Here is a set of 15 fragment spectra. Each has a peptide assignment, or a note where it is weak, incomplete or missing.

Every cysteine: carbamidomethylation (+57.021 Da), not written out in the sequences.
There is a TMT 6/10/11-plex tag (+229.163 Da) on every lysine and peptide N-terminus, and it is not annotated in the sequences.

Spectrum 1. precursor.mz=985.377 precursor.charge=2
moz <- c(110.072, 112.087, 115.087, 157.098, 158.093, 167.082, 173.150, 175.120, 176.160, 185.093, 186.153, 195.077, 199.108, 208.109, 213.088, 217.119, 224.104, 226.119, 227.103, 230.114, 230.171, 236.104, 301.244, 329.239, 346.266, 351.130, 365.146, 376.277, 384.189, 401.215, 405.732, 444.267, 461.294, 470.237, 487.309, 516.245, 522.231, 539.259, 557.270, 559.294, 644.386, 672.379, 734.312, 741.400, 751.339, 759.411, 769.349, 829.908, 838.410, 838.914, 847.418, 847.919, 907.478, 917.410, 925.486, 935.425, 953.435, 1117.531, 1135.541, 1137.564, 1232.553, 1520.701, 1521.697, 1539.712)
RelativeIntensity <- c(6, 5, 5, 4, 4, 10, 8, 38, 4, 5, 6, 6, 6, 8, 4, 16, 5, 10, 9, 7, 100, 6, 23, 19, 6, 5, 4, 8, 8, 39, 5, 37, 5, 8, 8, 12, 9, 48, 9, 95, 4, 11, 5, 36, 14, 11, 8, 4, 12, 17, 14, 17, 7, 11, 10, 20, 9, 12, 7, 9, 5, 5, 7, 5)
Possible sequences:
1. VDDLS(ph)PS(ph)PDSS(ph)PER 80%
2. VDDLSPS(ph)PDS(ph)S(ph)PER 10%
Fragment ions for the first candidate: 112.087 -> imm. R-NH3, 158.093 -> y1-NH3, 175.120 -> y1, 230.171 -> intact tag, 301.244 -> a1, 329.239 -> b1, 384.189 -> y3-NH3, 401.215 -> y3, 444.267 -> b2, 470.237 -> y4-H3PO4, 557.270 -> y5-H3PO4, 559.294 -> b3, 644.386 -> a4, 672.379 -> b4, 741.400 -> b5-H3PO4, 769.349 -> y7-H3PO4

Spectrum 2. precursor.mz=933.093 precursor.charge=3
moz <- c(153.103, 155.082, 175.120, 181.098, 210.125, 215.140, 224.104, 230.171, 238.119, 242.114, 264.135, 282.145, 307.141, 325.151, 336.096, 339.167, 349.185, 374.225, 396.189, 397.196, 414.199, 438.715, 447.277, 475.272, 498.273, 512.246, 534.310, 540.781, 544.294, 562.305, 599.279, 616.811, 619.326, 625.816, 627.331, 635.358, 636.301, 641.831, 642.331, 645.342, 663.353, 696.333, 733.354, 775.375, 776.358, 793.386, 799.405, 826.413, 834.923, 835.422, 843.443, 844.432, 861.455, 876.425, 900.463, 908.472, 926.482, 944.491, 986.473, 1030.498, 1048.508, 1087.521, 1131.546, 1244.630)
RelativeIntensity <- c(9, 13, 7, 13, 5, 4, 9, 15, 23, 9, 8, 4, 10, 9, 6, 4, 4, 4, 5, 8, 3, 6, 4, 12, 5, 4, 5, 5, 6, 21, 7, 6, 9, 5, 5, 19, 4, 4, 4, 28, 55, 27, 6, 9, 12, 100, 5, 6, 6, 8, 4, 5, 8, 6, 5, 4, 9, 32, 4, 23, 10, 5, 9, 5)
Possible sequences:
1. SGTSTPTT(ph)PGSTAITPGT(ph)PPSYSSR 50%
2. SGTSTPTT(ph)PGSTAIT(ph)PGTPPSYSSR 15%
3. SGTSTPTTPGS(ph)TAITPGT(ph)PPSYSSR 15%
4. SGTSTPTTPGST(ph)AITPGT(ph)PPSYSSR 10%
Fragment ions for the first candidate: 155.082 -> internal-PG, 175.120 -> y1, 215.140 -> internal-IT, 224.104 -> internal-PGS-H2O, 230.171 -> intact tag, 242.114 -> internal-PGS, 264.135 -> internal-PPS-H2O, 282.145 -> internal-PPS, 336.096 -> internal-T(ph)PG, 349.185 -> y3, 374.225 -> b2, 397.196 -> y7++, 414.199 -> internal-PGSTA, 438.715 -> y8-H3PO4++, 447.277 -> a3, 475.272 -> b3, 512.246 -> y4, 534.310 -> a4, 544.294 -> b4-H2O, 562.305 -> b4, 599.279 -> y5, 635.358 -> a5, 645.342 -> b5-H2O, 663.353 -> b5, 696.333 -> y6, 775.375 -> y7-H2O, 776.358 -> y7-NH3, 793.386 -> y7, 843.443 -> b7-H2O, 861.455 -> b7, 876.425 -> y8-H3PO4, 944.491 -> b8-H3PO4, 1030.498 -> y10-H3PO4, 1131.546 -> y11-H3PO4, 1244.630 -> y12-H3PO4

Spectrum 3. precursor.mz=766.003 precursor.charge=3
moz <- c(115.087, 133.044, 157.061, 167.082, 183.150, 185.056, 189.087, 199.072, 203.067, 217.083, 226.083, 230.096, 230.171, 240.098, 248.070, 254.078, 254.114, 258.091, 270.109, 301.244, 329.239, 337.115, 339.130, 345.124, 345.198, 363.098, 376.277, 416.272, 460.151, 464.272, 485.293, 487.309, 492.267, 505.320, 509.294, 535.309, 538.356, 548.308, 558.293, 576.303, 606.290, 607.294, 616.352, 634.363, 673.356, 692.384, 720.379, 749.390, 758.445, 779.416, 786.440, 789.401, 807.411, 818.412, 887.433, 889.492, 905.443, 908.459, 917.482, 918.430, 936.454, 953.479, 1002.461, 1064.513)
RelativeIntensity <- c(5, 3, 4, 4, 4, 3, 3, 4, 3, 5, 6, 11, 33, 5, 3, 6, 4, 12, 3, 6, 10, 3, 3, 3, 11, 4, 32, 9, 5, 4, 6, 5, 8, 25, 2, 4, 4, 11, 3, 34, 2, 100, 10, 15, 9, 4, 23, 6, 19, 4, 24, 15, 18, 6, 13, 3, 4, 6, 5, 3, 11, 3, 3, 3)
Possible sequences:
1. DFDISEQNDSS(ph)DEEK 75%
2. DFDISEQNDS(ph)SDEEK 25%
Fragment ions for the first candidate: 185.056 -> internal-DS-H2O, 189.087 -> internal-SE-CO, 199.072 -> internal-SE-H2O, 203.067 -> internal-DS, 217.083 -> internal-SE, 230.171 -> intact tag, 345.198 -> b1, 376.277 -> y1, 464.272 -> a2, 487.309 -> y2-H2O, 492.267 -> b2, 505.320 -> y2, 607.294 -> b3, 616.352 -> y3-H2O, 634.363 -> y3, 692.384 -> a4, 720.379 -> b4, 749.390 -> y4, 779.416 -> a5, 789.401 -> b5-H2O, 807.411 -> b5, 818.412 -> y5-H3PO4, 905.443 -> y6-H3PO4, 908.459 -> a6, 936.454 -> b6, 1064.513 -> b7

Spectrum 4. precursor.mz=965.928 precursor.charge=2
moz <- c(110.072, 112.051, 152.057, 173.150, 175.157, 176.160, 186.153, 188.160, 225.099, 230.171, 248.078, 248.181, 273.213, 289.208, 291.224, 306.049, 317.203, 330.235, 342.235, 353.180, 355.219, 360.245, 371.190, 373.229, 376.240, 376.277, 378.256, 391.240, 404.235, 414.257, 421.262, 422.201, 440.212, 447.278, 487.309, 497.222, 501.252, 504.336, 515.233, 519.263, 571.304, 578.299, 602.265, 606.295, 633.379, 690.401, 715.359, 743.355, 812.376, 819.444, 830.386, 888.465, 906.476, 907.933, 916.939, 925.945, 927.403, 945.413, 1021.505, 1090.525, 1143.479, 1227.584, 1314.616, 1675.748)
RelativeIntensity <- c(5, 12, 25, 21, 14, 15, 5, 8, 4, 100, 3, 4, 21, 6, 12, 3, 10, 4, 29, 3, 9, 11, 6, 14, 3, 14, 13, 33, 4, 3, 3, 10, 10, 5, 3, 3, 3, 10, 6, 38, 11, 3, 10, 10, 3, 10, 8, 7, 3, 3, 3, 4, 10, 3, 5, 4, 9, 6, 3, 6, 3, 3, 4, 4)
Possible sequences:
1. SSDSHSDS(ph)EGEQK 60%
2. SSDSHS(ph)DSEGEQK 40%
Fragment ions for the first candidate: 110.072 -> imm. H, 230.171 -> intact tag, 289.208 -> a1, 317.203 -> b1, 376.240 -> a2, 376.277 -> y1, 404.235 -> b2, 487.309 -> y2-NH3, 501.252 -> b3-H2O, 504.336 -> y2, 519.263 -> b3, 578.299 -> a4, 606.295 -> b4, 633.379 -> y3, 690.401 -> y4, 715.359 -> a5, 743.355 -> b5, 812.376 -> b6-H2O, 819.444 -> y5, 830.386 -> b6, 888.465 -> y6-H3PO4, 916.939 -> parent-H3PO4++, 927.403 -> b7-H2O, 945.413 -> b7, 1090.525 -> y8-H3PO4, 1143.479 -> b9-H3PO4, 1227.584 -> y9-H3PO4, 1314.616 -> y10-H3PO4

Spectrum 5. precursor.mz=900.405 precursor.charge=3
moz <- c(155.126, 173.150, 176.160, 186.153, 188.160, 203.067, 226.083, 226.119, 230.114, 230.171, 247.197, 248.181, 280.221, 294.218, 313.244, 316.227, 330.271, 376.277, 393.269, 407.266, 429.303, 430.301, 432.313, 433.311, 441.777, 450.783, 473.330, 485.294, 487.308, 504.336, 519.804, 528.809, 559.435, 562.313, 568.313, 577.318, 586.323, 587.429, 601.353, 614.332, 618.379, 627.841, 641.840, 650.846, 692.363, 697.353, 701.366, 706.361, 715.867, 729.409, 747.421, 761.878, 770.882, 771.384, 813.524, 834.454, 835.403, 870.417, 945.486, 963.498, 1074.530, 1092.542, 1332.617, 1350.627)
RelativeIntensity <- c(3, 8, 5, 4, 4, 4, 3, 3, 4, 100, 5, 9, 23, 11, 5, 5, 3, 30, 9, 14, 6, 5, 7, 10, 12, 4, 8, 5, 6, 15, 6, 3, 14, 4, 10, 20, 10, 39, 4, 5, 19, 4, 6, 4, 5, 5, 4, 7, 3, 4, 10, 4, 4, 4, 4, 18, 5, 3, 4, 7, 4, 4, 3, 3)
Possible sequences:
1. KPES(ph)SS(ph)DEEEESENQK 35%
2. KPESS(ph)S(ph)DEEEESENQK 35%
3. KPES(ph)SSDEEEES(ph)ENQK 10%
4. KPESS(ph)SDEEEES(ph)ENQK 10%
Fragment ions for the first candidate: 230.171 -> intact tag, 294.218 -> b1++, 376.277 -> y1, 407.266 -> b3++, 441.777 -> b4-H3PO4++, 485.294 -> b5-H3PO4++, 487.308 -> y2-NH3, 504.336 -> y2, 559.435 -> a1, 587.429 -> b1, 601.353 -> y3-NH3, 618.379 -> y3, 729.409 -> y4-H2O, 747.421 -> y4, 813.524 -> b3, 834.454 -> y5, 945.486 -> y6-H2O, 963.498 -> y6, 1074.530 -> y7-H2O, 1092.542 -> y7, 1332.617 -> y9-H2O, 1350.627 -> y9

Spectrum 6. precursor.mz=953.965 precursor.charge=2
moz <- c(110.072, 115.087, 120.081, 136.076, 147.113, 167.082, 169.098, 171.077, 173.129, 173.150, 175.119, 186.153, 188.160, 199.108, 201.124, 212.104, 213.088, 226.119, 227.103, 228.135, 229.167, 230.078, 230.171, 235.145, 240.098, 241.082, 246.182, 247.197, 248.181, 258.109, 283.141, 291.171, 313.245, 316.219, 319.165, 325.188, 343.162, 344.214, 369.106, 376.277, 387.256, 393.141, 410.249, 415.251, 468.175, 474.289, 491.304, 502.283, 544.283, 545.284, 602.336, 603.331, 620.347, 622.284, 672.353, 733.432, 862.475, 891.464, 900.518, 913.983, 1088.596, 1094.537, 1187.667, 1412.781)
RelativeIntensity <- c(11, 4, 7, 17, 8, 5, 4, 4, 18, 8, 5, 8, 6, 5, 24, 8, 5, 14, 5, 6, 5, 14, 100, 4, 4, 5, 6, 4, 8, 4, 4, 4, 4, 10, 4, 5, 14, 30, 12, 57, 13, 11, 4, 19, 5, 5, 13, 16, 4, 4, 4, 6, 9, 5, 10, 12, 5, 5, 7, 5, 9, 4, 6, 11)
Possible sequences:
1. NASTS(ph)FQELEDK 95%
Monoisotopic mass: 1905.9127 Da
Bond coverage: 9 of 11
Fragment ions: 120.081 -> imm. F, 230.171 -> intact tag, 316.219 -> a1, 344.214 -> b1, 376.277 -> y1, 387.256 -> a2, 415.251 -> b2, 474.289 -> a3, 491.304 -> y2, 502.283 -> b3, 602.336 -> y3-H2O, 603.331 -> b4, 620.347 -> y3, 672.353 -> b5-H3PO4, 733.432 -> y4, 862.475 -> y5

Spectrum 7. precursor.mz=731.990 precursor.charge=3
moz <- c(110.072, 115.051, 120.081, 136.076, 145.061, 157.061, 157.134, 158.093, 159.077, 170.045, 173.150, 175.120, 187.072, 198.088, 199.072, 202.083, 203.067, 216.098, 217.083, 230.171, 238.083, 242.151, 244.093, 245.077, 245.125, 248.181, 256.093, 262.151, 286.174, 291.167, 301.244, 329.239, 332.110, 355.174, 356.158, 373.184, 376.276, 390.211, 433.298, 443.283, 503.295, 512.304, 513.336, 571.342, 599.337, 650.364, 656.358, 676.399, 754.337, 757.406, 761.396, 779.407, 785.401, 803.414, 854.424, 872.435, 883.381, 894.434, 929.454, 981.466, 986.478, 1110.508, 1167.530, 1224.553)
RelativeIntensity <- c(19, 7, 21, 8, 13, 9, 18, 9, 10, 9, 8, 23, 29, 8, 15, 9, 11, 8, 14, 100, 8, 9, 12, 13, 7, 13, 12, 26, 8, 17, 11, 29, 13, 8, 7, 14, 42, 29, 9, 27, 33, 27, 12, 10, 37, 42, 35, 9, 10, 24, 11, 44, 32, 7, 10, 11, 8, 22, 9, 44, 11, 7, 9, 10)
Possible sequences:
1. VNS(ph)SGESGGESDEFLQSR 75%
2. VNSS(ph)GESGGESDEFLQSR 25%
Fragment ions for the first candidate: 115.051 -> internal-GG, 120.081 -> imm. F, 145.061 -> internal-SG, 158.093 -> y1-NH3, 159.077 -> internal-GE-CO, 175.120 -> y1, 187.072 -> internal-GE, 198.088 -> internal-QS-H2O, 199.072 -> internal-ES-H2O, 202.083 -> internal-SGG, 203.067 -> internal-SD, 216.098 -> internal-QS, 217.083 -> internal-ES, 230.171 -> intact tag, 242.151 -> internal-LQ, 244.093 -> internal-GGE, 245.077 -> internal-DE, 245.125 -> y2-NH3, 262.151 -> y2, 301.244 -> a1, 329.239 -> b1, 332.110 -> internal-ESD, 373.184 -> y3-NH3, 390.211 -> y3, 443.283 -> b2, 503.295 -> y4, 512.304 -> b3-H3PO4, 599.337 -> b4-H3PO4, 650.364 -> y5, 656.358 -> b5-H3PO4, 754.337 -> b5, 761.396 -> y6-H2O, 779.407 -> y6, 785.401 -> b6-H3PO4, 872.435 -> b7-H3PO4, 883.381 -> b6, 894.434 -> y7, 929.454 -> b8-H3PO4, 981.466 -> y8, 986.478 -> b9-H3PO4, 1110.508 -> y9, 1167.530 -> y10, 1224.553 -> y11

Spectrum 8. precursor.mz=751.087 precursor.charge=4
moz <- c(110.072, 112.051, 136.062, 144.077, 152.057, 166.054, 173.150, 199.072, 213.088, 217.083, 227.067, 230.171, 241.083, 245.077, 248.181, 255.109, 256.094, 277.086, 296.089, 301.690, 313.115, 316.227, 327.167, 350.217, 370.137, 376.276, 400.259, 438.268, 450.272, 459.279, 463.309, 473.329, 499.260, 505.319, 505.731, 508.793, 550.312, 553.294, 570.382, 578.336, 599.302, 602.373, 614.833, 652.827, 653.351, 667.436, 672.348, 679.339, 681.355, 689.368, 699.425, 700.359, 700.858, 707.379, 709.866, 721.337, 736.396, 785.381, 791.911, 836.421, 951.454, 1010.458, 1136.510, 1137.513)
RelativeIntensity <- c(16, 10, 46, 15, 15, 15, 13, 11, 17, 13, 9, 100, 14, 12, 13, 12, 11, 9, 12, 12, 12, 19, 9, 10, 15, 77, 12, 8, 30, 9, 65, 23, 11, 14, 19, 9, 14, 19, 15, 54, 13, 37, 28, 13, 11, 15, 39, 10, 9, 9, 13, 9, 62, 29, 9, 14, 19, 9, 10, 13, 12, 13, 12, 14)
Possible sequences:
1. QKS(ph)DAEEDGVTGS(ph)QDEEDSK 55%
2. QKS(ph)DAEEDGVT(ph)GSQDEEDSK 40%
Fragment ions for the first candidate: 230.171 -> intact tag, 376.276 -> y1, 450.272 -> b4-H3PO4++, 463.309 -> y2, 499.260 -> b4++, 550.312 -> b6-H3PO4++, 578.336 -> y3, 599.302 -> b6++, 614.833 -> b7-H3PO4++, 672.348 -> b8-H3PO4++, 689.368 -> y4-H2O, 700.858 -> b9-H3PO4++, 707.379 -> y4, 721.337 -> b8++, 836.421 -> y5, 951.454 -> y6

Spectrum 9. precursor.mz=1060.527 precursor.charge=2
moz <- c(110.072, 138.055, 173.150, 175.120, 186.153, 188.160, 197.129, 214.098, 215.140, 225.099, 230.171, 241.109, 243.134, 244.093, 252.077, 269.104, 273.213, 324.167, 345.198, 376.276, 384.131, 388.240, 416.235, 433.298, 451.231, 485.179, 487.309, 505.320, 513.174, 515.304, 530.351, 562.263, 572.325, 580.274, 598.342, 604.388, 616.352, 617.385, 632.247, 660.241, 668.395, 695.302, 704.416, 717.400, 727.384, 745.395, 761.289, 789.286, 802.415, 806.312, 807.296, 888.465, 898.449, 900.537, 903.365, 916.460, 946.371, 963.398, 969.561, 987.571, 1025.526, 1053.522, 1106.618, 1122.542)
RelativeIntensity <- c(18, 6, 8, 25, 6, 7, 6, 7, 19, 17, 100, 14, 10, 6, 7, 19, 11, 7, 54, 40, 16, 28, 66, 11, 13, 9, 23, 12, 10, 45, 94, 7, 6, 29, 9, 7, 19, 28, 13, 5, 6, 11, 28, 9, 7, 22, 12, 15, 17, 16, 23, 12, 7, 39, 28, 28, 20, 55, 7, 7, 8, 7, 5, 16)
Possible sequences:
1. DAVTEGNHS(ph)PVSSPGK 99%
Monoisotopic mass: 2119.0353 Da
Bond coverage: 14 of 15
Fragment ions: 110.072 -> imm. H, 197.129 -> internal-PV, 230.171 -> intact tag, 345.198 -> b1, 376.276 -> y1, 388.240 -> a2, 416.235 -> b2, 433.298 -> y2, 487.309 -> a3, 515.304 -> b3, 530.351 -> y3, 598.342 -> b4-H2O, 616.352 -> b4, 617.385 -> y4, 704.416 -> y5, 717.400 -> a5, 727.384 -> b5-H2O, 745.395 -> b5, 802.415 -> b6, 888.465 -> a7, 898.449 -> b7-H2O, 900.537 -> y7, 916.460 -> b7, 969.561 -> y8-H3PO4, 1025.526 -> a8, 1053.522 -> b8, 1106.618 -> y9-H3PO4, 1122.542 -> b9-H3PO4

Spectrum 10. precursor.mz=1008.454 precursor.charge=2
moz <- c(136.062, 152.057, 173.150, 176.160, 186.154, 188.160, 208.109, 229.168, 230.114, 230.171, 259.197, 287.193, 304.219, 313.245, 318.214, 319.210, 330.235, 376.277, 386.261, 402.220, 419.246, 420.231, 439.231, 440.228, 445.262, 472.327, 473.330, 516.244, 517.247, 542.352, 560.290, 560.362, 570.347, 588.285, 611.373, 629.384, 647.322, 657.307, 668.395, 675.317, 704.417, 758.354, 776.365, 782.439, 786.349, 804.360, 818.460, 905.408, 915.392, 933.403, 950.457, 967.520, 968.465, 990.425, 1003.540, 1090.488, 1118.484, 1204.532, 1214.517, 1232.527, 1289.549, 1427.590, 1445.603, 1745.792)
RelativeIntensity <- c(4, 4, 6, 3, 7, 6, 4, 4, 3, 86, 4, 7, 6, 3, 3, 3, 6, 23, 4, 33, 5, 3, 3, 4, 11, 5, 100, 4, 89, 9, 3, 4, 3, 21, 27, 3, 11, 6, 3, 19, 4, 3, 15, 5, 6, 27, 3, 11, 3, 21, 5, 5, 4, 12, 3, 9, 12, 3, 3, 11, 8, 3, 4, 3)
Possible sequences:
1. GDDASEEGQNGS(ph)SPK 65%
2. GDDASEEGQNGSS(ph)PK 35%
Fragment ions for the first candidate: 230.171 -> intact tag, 259.197 -> a1, 287.193 -> b1, 376.277 -> y1, 402.220 -> b2, 473.330 -> y2, 517.247 -> b3, 542.352 -> y3-H2O, 560.290 -> a4, 560.362 -> y3, 588.285 -> b4, 629.384 -> y4-H3PO4, 647.322 -> a5, 657.307 -> b5-H2O, 675.317 -> b5, 776.365 -> a6, 786.349 -> b6-H2O, 804.360 -> b6, 905.408 -> a7, 915.392 -> b7-H2O, 933.403 -> b7, 990.425 -> b8, 1090.488 -> a9, 1118.484 -> b9, 1204.532 -> a10, 1214.517 -> b10-H2O, 1232.527 -> b10, 1289.549 -> b11, 1445.603 -> b13-H3PO4

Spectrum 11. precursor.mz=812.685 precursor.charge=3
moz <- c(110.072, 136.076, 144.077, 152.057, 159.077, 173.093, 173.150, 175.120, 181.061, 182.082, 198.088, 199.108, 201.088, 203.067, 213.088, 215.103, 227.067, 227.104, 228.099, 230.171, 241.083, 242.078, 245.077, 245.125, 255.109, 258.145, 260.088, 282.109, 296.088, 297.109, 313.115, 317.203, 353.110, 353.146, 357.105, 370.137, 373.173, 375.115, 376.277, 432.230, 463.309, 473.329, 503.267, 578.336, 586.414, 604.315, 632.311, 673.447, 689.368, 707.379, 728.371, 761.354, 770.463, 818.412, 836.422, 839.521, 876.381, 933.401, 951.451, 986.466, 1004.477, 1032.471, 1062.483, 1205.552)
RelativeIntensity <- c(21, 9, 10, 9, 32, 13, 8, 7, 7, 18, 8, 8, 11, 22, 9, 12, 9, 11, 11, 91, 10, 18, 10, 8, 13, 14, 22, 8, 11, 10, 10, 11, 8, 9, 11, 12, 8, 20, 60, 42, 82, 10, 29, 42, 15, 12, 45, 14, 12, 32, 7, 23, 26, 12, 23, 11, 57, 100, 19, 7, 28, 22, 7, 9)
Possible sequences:
1. SDAEEDGVTGS(ph)QDEEDSK 70%
2. SDAEEDGVT(ph)GSQDEEDSK 25%
Fragment ions for the first candidate: 159.077 -> internal-TG, 173.093 -> internal-AE-CO, 201.088 -> internal-AE, 203.067 -> internal-DS, 227.067 -> internal-ED-H2O, 230.171 -> intact tag, 245.077 -> internal-ED, 258.145 -> internal-GVT, 317.203 -> b1, 373.173 -> internal-DGVT, 376.277 -> y1, 432.230 -> b2, 463.309 -> y2, 503.267 -> b3, 578.336 -> y3, 604.315 -> a4, 632.311 -> b4, 689.368 -> y4-H2O, 707.379 -> y4, 761.354 -> b5, 818.412 -> y5-H2O, 836.422 -> y5, 876.381 -> b6, 933.401 -> b7, 951.451 -> y6, 1004.477 -> a8, 1032.471 -> b8, 1062.483 -> y7-NH3, 1205.552 -> y9-H3PO4

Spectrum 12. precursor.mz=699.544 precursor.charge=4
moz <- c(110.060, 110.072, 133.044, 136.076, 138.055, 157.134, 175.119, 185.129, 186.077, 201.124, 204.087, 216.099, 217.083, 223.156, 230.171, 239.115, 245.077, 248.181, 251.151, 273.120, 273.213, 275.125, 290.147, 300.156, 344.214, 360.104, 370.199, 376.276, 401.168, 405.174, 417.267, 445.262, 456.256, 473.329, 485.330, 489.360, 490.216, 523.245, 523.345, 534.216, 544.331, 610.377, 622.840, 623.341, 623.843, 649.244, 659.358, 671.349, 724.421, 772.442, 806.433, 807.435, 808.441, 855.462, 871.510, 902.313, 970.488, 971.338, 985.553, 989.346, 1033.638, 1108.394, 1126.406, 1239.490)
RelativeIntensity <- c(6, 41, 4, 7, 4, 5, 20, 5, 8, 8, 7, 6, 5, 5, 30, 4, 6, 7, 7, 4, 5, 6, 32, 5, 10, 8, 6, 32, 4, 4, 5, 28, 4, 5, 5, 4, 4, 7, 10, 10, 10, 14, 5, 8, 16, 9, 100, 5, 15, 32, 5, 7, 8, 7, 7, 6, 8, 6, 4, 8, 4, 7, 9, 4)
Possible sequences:
1. NTVDLVNTHHLHS(ph)S(ph)SDDEDDR 35%
2. NTVDLVNTHHLHS(ph)SS(ph)DDEDDR 30%
3. NTVDLVNTHHLHSS(ph)S(ph)DDEDDR 25%
4. NTVDLVNT(ph)HHLHS(ph)SSDDEDDR 5%
Fragment ions for the first candidate: 110.072 -> imm. H, 175.119 -> y1, 201.124 -> internal-TV, 216.099 -> internal-NT, 217.083 -> internal-DE-CO, 223.156 -> internal-HL-CO, 230.171 -> intact tag, 239.115 -> internal-TH, 245.077 -> internal-DE, 251.151 -> internal-HL, 273.120 -> y2-NH3, 275.125 -> internal-HH, 290.147 -> y2, 344.214 -> b1, 360.104 -> internal-DDE, 405.174 -> y3, 417.267 -> a2, 445.262 -> b2, 490.216 -> internal-NTHH, 534.216 -> y4, 544.331 -> b3, 649.244 -> y5, 659.358 -> b4, 772.442 -> b5, 871.510 -> b6, 985.553 -> b7

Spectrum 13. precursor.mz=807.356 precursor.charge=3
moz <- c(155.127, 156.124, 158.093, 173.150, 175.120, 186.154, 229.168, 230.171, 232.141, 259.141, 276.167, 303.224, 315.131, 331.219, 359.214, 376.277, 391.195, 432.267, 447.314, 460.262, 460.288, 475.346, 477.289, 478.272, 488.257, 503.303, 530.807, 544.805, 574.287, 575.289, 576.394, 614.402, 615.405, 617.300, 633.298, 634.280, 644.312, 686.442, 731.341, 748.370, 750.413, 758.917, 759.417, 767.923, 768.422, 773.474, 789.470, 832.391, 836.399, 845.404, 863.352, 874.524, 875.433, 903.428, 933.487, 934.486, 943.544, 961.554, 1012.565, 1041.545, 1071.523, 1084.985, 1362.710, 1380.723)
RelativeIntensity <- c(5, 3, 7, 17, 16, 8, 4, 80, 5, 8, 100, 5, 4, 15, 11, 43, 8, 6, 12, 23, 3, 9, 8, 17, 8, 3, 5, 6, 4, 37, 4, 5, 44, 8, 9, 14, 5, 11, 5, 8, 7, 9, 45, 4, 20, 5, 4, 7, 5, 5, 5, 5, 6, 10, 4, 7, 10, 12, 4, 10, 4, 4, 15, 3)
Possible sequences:
1. EEENKSS(ph)SEGGDAGNDTR 35%
2. EEENKSSS(ph)EGGDAGNDTR 35%
3. EEENKS(ph)SSEGGDAGNDTR 15%
Fragment ions for the first candidate: 158.093 -> y1-NH3, 175.120 -> y1, 230.171 -> intact tag, 259.141 -> y2-NH3, 276.167 -> y2, 331.219 -> a1, 359.214 -> b1, 391.195 -> y3, 460.262 -> a2, 488.257 -> b2, 544.805 -> b5++, 617.300 -> b3, 633.298 -> y6, 731.341 -> b4, 845.404 -> b12-H3PO4++

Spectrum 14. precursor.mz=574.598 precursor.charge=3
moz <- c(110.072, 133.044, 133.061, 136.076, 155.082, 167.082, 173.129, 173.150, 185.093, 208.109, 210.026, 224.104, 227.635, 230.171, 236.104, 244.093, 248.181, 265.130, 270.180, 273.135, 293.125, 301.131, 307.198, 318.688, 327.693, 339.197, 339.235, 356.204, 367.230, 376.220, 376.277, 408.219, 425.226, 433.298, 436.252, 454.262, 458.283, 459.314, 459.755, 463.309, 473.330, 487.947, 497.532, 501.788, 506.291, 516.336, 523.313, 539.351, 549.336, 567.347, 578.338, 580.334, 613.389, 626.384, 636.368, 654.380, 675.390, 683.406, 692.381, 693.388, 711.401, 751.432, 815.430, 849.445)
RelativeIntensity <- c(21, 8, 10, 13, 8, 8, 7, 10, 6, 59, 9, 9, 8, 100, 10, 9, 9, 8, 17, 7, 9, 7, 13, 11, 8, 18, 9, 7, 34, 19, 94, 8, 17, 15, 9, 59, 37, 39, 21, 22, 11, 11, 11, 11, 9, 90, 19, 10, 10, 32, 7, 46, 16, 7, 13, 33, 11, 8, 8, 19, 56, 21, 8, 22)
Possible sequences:
1. HSLSGS(ph)S(ph)PGM(ox)K 98%
Monoisotopic mass: 1720.7662 Da
Bond coverage: 9 of 10
Fragment ions: 110.072 -> imm. H, 155.082 -> internal-PG, 227.635 -> b2++, 230.171 -> intact tag, 307.198 -> y4-CH4SO++, 318.688 -> b4-H2O++, 327.693 -> b4++, 339.197 -> y4++, 339.235 -> a1, 356.204 -> b5++, 367.230 -> b1, 376.277 -> y1, 436.252 -> b2-H2O, 454.262 -> b2, 459.314 -> y2-CH4SO, 506.291 -> y2-NH3, 516.336 -> y3-CH4SO, 523.313 -> y2, 539.351 -> a3, 549.336 -> b3-H2O, 567.347 -> b3, 580.334 -> y3, 613.389 -> y4-CH4SO, 626.384 -> a4, 636.368 -> b4-H2O, 654.380 -> b4, 683.406 -> a5, 693.388 -> b5-H2O, 711.401 -> b5

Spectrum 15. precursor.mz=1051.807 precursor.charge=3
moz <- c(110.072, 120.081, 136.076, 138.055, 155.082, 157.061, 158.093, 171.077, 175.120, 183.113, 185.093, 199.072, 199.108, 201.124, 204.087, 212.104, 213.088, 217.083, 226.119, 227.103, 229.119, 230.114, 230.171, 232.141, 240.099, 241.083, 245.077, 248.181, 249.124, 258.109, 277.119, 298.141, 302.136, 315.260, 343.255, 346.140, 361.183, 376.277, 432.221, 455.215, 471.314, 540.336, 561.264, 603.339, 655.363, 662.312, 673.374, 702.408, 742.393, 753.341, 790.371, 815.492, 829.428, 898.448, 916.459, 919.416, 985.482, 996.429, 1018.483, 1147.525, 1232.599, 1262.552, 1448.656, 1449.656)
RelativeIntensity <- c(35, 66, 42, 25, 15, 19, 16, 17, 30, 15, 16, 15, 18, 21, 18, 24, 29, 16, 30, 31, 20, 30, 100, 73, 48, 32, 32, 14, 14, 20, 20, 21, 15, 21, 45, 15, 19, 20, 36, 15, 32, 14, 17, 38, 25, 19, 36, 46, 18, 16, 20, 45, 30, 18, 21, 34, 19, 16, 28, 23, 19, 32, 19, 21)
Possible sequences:
1. LQSDS(ph)SSSTQVFESVDEVEQTEAEGR 50%
2. LQS(ph)DSSSSTQVFESVDEVEQTEAEGR 25%
3. LQSDSS(ph)SSTQVFESVDEVEQTEAEGR 15%
4. LQSDSSS(ph)STQVFESVDEVEQTEAEGR 10%
Fragment ions for the first candidate: 120.081 -> imm. F, 158.093 -> y1-NH3, 175.120 -> y1, 199.072 -> internal-ES-H2O, 201.124 -> internal-EV-CO, 212.104 -> internal-TQ-H2O, 217.083 -> internal-ES, 229.119 -> internal-EV, 230.114 -> internal-TQ, 230.171 -> intact tag, 232.141 -> y2, 240.099 -> internal-EQ-H2O, 245.077 -> internal-DE, 249.124 -> internal-FE-CO, 258.109 -> internal-EQ, 277.119 -> internal-FE, 302.136 -> internal-SVD, 315.260 -> a1, 343.255 -> b1, 361.183 -> y3, 432.221 -> y4, 471.314 -> b2, 540.336 -> b3-H2O, 561.264 -> y5, 655.363 -> b4-H2O, 662.312 -> y6, 673.374 -> b4, 742.393 -> b5-H3PO4, 790.371 -> y7, 829.428 -> b6-H3PO4, 916.459 -> b7-H3PO4, 919.416 -> y8, 996.429 -> b7-H2O, 1018.483 -> y9, 1147.525 -> y10, 1232.599 -> b10-H3PO4, 1262.552 -> y11, 1448.656 -> y13, 1449.656 -> y13 isotope

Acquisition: Sample species: Mus musculus.